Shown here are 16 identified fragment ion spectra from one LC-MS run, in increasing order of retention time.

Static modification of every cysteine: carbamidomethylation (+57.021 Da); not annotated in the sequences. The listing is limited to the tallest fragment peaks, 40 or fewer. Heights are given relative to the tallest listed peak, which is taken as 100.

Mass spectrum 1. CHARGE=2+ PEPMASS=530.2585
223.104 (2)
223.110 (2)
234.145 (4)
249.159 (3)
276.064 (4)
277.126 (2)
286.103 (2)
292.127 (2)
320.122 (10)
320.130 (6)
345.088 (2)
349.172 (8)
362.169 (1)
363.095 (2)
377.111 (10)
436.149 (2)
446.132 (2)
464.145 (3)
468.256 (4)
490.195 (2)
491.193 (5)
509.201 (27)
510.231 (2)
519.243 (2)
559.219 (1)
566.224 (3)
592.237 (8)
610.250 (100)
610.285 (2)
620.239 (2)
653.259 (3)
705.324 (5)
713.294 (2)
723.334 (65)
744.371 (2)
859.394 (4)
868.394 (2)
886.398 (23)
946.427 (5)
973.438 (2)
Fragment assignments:
  234.145 y2 +SK
  468.256 y4 +PH
  744.371 y6 +FE
  859.394 y7 +D
  946.427 y8 +S
ID: LSDFEPHSK
Probability correct: 0.90
Chemical formula: C47H70N12O16
Precursor mass error: -0.8 ppm
Share of listed intensity explained: 5%
Order not shown by the fragments: F4-E5, P6-H7, S8-K9
Further peaks fit a co-eluting peptide: SSYITCDSK (2+), giving y3 349.172, y4 509.201, y5 610.250, y6 723.334, y7 886.398

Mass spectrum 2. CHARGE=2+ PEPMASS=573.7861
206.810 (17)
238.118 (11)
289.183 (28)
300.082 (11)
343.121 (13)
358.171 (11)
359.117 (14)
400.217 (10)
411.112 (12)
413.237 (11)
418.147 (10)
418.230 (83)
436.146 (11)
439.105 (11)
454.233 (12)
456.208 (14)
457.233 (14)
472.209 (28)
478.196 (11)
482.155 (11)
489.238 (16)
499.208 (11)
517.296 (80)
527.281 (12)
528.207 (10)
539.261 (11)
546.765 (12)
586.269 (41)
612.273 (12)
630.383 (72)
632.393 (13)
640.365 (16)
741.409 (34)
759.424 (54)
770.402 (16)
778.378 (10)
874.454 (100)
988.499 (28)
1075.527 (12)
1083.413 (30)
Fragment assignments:
  289.183 y3 +AAK
  418.230 y4 +E
  517.296 y5 +V
  630.383 y6 +I
  759.424 y7 +E
  874.454 y8 +D
  988.499 y9 +N
  1075.527 y10 +S
  400.217 y4-H2O
  741.409 y7-H2O
  359.117 int NDE
  413.237 int IVEA
  457.233 int DEIV
ID: ASNDEIVEAAK
Probability correct: 0.99
Chemical formula: C47H79N13O20
Precursor mass error: +1.1 ppm
Share of listed intensity explained: 58%
Order not shown by the fragments: A9-K11

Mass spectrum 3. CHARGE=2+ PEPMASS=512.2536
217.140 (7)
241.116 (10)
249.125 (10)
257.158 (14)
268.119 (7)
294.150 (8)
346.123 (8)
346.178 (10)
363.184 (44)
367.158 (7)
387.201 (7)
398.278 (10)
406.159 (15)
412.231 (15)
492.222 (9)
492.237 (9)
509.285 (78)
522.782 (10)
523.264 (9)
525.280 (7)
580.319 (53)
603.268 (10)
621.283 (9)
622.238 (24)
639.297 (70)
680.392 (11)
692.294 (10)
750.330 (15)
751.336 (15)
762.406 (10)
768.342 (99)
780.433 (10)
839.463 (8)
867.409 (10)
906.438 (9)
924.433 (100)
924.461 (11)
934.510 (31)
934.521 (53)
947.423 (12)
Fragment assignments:
  363.184 y3 +ESK
  492.237 y4 +E
  639.297 y5 +F
  768.342 y6 +E
  867.409 y7 +V
  924.433 y8 +G
  621.283 y5-H2O
  750.330 y6-H2O
  346.123 int EES
  406.159 int EFE
ID: VGVEFEESK
Probability correct: 0.99
Chemical formula: C45H70N10O17
Precursor mass error: +0.6 ppm
Share of listed intensity explained: 44%
Order not shown by the fragments: E7-K9

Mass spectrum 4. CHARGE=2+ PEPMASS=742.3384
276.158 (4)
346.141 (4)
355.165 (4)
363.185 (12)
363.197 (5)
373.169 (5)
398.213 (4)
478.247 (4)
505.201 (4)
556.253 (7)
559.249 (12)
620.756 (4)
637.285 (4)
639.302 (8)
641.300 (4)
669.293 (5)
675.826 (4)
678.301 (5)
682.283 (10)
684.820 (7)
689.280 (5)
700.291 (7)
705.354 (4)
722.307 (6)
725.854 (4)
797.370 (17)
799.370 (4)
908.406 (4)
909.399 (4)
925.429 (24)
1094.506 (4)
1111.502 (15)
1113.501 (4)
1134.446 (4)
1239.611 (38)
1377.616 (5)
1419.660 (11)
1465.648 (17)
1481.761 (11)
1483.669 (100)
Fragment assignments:
  276.158 y2 +EK
  363.185 y3 +S
  639.302 y5 +FE
  797.370 y7 +SA
  925.429 y8 +Q
  1111.502 y9 +W
  556.253 y9^2+
  1239.611 y10 +K
  684.820 y11^2+ +E
  373.169 b3 +DEK
  559.249 b4 +W
  669.293 b11^2+
  908.406 y8-NH3
  675.826 y11-H2O^2+
  355.165 b3-H2O
  1483.669 p
ID: DEKWQSAFESEK
Probability correct: 0.99
Chemical formula: C65H94N16O24
Precursor mass error: -0.3 ppm
Share of listed intensity explained: 66%
Order not shown by the fragments: S6-A7, F8-E9

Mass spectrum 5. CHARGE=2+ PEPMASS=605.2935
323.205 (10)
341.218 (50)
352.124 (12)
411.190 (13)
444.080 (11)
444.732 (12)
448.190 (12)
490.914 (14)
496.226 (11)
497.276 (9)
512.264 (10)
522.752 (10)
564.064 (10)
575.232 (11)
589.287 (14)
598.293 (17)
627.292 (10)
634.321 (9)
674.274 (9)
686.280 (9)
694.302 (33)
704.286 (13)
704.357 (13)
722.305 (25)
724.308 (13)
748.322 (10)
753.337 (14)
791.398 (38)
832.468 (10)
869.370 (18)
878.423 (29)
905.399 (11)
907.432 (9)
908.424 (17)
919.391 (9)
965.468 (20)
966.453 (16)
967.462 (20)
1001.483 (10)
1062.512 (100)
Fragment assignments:
  341.218 y3 +PPK
  704.357 y6 +SEF
  791.398 y7 +S
  878.423 y8 +S
  965.468 y9 +S
  1062.512 y10 +P
  722.305 b7
  869.370 b8 +F
  522.752 y10-H2O^2+
  704.286 b7-H2O
  694.302 a7
  575.232 int PSSSSE
ID: FPSSSSEFPPK
Probability correct: 0.99
Chemical formula: C56H80N12O18
Precursor mass error: +0.9 ppm
Share of listed intensity explained: 52%
Order not shown by the fragments: S6-E7, P9-K11

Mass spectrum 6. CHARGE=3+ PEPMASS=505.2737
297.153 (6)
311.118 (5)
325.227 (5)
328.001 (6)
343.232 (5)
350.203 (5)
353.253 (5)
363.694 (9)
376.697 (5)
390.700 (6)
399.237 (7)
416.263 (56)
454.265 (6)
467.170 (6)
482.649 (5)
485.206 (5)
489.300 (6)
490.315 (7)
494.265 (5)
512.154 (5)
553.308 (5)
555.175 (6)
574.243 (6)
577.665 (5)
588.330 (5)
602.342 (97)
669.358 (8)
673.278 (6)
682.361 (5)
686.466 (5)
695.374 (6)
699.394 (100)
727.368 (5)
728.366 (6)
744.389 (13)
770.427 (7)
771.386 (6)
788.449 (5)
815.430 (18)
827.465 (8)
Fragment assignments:
  416.263 y4
  602.342 y5 +W
  699.394 y6 +P
  350.203 y6^2+
  770.427 y7 +A
  827.465 y8 +G
  744.389 b7
  815.430 b8 +A
  399.237 y4-NH3
  682.361 y6-NH3
  454.265 b4-H2O
  669.358 b6-H2O
  727.368 b7-NH3
  363.694 b7-H2O^2+
  343.232 a3
ID: KLETQSGAPWGLAR
Probability correct: 0.90
Chemical formula: C67H108N20O20
Precursor mass error: -3.7 ppm
Share of listed intensity explained: 72%
Order not shown by the fragments: K1-S6, G11-R14

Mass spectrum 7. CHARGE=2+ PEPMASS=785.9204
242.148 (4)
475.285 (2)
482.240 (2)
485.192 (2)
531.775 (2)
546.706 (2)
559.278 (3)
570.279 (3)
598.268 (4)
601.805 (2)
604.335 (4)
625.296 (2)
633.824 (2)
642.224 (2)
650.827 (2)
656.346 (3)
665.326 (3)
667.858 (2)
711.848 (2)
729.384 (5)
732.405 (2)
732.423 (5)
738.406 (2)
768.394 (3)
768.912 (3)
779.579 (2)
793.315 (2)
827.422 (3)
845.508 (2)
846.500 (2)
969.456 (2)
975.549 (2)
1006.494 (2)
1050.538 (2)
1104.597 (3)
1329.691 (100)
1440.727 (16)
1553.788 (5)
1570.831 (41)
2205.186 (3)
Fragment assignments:
  475.285 y4
  604.335 y5 +E
  732.423 y6 +K
  845.508 y7 +L
  1329.691 y11
  729.384 y12^2+ +Q
  242.148 b2 +IQ
  656.346 y11-H2O^2+
  1440.727 y12-NH3
  1570.831 p
  598.268 int PEEEL
ID: IQPEEELKENLTK
Probability correct: 0.99
Chemical formula: C68H115N17O25
Precursor mass error: +0.8 ppm
Share of listed intensity explained: 74%
Order not shown by the fragments: P3-E6, N10-K13

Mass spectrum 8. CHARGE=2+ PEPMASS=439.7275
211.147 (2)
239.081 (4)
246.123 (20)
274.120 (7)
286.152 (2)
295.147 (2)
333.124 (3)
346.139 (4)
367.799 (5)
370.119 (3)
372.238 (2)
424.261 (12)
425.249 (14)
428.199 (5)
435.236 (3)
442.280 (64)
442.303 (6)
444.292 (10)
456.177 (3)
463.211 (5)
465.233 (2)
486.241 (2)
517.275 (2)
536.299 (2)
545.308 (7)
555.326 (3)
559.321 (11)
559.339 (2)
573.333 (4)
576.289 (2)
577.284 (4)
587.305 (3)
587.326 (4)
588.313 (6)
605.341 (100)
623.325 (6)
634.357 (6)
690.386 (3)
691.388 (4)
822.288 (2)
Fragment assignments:
  442.280 y4
  605.341 y5 +Y
  274.120 b2 +SW
  425.249 y4-NH3
  588.313 y5-NH3
  246.123 a2
ID: SWYPLGR
Probability correct: 0.90
Chemical formula: C42H59N11O10
Precursor mass error: -4.8 ppm
Share of listed intensity explained: 60%
Order not shown by the fragments: S1-W2, P4-R7

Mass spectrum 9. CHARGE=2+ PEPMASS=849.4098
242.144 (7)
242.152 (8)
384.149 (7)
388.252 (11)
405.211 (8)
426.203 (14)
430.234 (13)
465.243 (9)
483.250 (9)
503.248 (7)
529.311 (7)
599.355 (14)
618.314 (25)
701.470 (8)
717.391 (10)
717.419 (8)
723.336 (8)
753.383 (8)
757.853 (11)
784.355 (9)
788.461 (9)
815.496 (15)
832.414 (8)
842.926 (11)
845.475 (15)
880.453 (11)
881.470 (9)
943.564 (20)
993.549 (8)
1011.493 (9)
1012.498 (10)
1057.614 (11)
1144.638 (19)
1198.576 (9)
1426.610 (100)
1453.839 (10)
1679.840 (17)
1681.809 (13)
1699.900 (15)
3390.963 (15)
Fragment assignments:
  405.211 y3 +ETR
  717.391 y6 +VNV
  880.453 y7 +Y
  1011.493 y8 +M
  430.234 b5
  784.355 y15-NH3^2+
  1012.498 y8 isotope
ID: IATGSAGEMYVNVETR
Probability correct: 0.90
Chemical formula: C71H116N20O26S
Precursor mass error: -2.3 ppm
Share of listed intensity explained: 13%
Order not shown by the fragments: I1-S5, A6-E8, V11-V13, E14-R16

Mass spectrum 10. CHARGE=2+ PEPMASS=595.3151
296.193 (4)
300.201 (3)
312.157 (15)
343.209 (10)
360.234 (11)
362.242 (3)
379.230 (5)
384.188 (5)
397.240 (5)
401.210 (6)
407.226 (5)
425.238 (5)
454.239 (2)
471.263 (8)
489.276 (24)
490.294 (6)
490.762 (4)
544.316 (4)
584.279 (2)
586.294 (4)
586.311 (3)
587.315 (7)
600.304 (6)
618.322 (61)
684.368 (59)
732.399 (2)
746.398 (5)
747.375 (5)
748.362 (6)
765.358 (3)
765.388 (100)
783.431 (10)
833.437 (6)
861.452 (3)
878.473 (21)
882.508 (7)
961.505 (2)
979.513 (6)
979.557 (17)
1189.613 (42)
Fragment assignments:
  360.234 y3 +GKR
  489.276 y4 +E
  618.322 y5 +E
  765.388 y6 +F
  878.473 y7 +L
  979.513 y8 +T
  312.157 b3 +(pyro)-QVT
  425.238 b4 +L
  343.209 y3-NH3
  471.263 y4-H2O
  600.304 y5-H2O
  747.375 y6-H2O
  748.362 y6-NH3
  861.452 y7-NH3
  961.505 y8-H2O
  407.226 b4-H2O
  397.240 a4
  586.311 p-H2O^2+
  1189.613 p
ID: (pyro)-QVTLFEEGKR
Probability correct: 0.99
Chemical formula: C53H84N14O17
Precursor mass error: +1.5 ppm
Share of listed intensity explained: 68%
Order not shown by the fragments: Q1-V2, G8-R10

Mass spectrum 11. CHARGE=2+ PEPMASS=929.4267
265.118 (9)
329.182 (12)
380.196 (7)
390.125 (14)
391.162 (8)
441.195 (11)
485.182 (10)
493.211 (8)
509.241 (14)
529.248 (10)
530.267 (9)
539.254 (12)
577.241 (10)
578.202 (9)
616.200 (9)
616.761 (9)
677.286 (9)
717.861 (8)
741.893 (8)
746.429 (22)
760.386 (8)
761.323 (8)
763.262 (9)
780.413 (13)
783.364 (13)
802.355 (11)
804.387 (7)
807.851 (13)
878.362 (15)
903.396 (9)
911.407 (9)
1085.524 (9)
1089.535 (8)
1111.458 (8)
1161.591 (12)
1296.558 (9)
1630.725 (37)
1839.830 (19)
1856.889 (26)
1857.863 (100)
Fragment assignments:
  780.413 y6
  1630.725 y13
  329.182 b3 +NLT
  802.355 b7
  1296.558 y10-NH3
ID: NLTSEQEEM(ox)YEEVLK
Probability correct: 0.90
Chemical formula: C78H124N18O32S
Precursor mass error: +2.1 ppm
Share of listed intensity explained: 15%
Order not shown by the fragments: N1-L2, S4-E7, E8-M9, Y10-K15

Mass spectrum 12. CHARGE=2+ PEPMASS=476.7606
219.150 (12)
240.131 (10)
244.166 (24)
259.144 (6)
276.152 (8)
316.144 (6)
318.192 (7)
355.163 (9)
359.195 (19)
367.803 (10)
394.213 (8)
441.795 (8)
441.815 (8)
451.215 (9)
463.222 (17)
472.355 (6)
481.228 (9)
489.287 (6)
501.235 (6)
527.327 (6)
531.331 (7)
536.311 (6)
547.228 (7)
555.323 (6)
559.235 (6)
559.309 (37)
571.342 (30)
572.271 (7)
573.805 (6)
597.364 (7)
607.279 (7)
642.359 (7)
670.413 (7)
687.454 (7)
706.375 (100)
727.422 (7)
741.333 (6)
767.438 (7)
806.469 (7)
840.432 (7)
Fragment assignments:
  244.166 y2 +PK
  359.195 y3 +D
  559.309 y5 +SI
  706.375 y6 +F
  394.213 b3 +FVF
  219.150 a2
  463.222 int FSID
ID: FVFSIDPK
Probability correct: 0.98
Chemical formula: C47H69N9O12
Precursor mass error: +0.1 ppm
Share of listed intensity explained: 46%
Order not shown by the fragments: F1-V2, S4-I5, P7-K8

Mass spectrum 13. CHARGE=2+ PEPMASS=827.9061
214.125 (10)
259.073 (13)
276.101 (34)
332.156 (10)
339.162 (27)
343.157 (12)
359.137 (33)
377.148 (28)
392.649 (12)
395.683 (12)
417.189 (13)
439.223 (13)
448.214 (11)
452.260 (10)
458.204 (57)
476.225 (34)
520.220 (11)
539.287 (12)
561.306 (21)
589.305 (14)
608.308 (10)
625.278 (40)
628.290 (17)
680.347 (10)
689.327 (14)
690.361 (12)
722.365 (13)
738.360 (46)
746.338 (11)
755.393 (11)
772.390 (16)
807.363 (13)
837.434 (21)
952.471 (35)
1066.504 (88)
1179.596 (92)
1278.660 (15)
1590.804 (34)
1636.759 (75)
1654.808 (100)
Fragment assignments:
  439.223 y3 +YEK
  625.278 y5 +DA
  738.360 y6 +I
  837.434 y7 +V
  952.471 y8 +D
  1066.504 y9 +N
  1179.596 y10 +L
  1278.660 y11 +V
  690.361 y12^2+ +T
  276.101 b2 +M(ox)Q
  377.148 b3 +T
  476.225 b4 +V
  589.305 b5 +L
  259.073 b2-NH3
  359.137 b3-H2O
  458.204 b4-H2O
  561.306 a5
  1654.808 p
ID: M(ox)QTVLNDVIDAYEK
Probability correct: 0.99
Chemical formula: C71H115N17O26S
Precursor mass error: +3.4 ppm
Share of listed intensity explained: 66%
Order not shown by the fragments: M1-Q2, D10-A11, Y12-K14

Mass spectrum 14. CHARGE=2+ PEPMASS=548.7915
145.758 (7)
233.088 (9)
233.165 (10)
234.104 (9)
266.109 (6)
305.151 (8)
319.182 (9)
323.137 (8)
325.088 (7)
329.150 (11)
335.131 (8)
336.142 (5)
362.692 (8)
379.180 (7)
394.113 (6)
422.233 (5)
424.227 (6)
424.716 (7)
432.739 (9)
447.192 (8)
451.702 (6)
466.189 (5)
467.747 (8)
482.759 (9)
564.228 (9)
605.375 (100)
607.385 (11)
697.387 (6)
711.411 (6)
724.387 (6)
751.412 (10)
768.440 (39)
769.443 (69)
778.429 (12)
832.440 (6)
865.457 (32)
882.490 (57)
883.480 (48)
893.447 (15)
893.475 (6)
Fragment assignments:
  605.375 y5
  768.440 y6 +Y
  882.490 y7 +N
  329.150 b3 +DVN
  751.412 y6-NH3
  865.457 y7-NH3
  482.759 y8-NH3^2+
ID: DVNYGFLLR
Probability correct: 0.90
Chemical formula: C51H77N13O14
Precursor mass error: -2.6 ppm
Share of listed intensity explained: 42%
Order not shown by the fragments: D1-V2, G5-R9

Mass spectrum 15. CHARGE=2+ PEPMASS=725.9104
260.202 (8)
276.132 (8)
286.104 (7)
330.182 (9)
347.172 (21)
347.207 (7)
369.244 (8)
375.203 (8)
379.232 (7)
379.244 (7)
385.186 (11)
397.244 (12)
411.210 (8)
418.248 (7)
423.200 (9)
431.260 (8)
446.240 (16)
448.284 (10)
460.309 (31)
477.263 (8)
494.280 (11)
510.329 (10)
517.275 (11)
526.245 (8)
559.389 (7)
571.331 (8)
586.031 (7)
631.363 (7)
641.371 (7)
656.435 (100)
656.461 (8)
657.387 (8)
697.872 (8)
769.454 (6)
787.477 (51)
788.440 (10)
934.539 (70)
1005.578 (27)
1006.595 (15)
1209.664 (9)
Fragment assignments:
  260.202 y2 +IK
  460.309 y4 +TV
  559.389 y5 +V
  656.435 y6 +P
  787.477 y7 +M
  934.539 y8 +F
  1005.578 y9 +A
  1209.664 y11 +GF
  446.240 b5
  517.275 b6 +A
  769.454 y7-H2O
  494.280 y9-H2O^2+
  418.248 a5
  276.132 int GFA
  375.203 int AVGF
  397.244 int PVTV
  423.200 int GFAF
  510.329 int PVTVI
ID: AAVGFAFMPVTVIK
Probability correct: 0.99
Chemical formula: C70H111N15O16S
Precursor mass error: +0.6 ppm
Share of listed intensity explained: 67%
Order not shown by the fragments: A1-V3, G4-F5, T11-V12, I13-K14

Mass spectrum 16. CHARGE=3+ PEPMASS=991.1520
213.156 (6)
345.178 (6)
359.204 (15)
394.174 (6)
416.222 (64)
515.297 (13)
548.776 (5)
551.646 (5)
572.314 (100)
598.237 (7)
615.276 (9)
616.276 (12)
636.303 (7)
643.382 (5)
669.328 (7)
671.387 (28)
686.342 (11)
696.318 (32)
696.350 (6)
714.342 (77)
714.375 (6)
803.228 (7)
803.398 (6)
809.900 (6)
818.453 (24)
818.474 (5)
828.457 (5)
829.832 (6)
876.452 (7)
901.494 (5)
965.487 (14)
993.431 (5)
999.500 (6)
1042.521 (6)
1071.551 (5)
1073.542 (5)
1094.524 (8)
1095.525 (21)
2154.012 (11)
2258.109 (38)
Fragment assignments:
  359.204 y3 +PSR
  416.222 y4 +G
  515.297 y5 +V
  572.314 y6 +G
  671.387 y7 +V
  818.453 y8 +F
  965.487 y9 +M(ox)
  1094.524 y10 +E
  2258.109 y21
  615.276 b7
  714.342 b8 +V
  1071.551 b11 +PFL
  2154.012 b21
  901.494 y9-CH4SO
  669.328 y12-NH3^2+
  598.237 b7-NH3
  696.318 b8-H2O
  686.342 a8
ID: ATAGEANVPFLSVSGSEFLEM(ox)FVGVGPSR
Probability correct: 0.90
Chemical formula: C132H203N33O43S
Precursor mass error: -3.1 ppm
Share of listed intensity explained: 75%
Order not shown by the fragments: A1-N7, P9-L11, S12-L19, P27-R29

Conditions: The sample comes from Schizosaccharomyces pombe 927. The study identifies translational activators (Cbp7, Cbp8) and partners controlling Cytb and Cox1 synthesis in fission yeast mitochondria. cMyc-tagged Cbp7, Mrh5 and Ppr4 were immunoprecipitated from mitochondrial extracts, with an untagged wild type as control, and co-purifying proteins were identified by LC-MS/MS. Anti-cMyc immunoprecipitation from mitochondria (Mg2+), short SDS-PAGE migration, Coomassie staining, in-gel trypsin digestion; nanoElute C18 Aurora column 100 min gradient, timsTOF Pro PASEF DDA, m/z 100-1700. Experimental condition: material: mitochondria; extract: anti-cMyc immunoprecipitate. The peptides come from proteins digested with trypsin. The mass spectrometer was timsTOF Pro.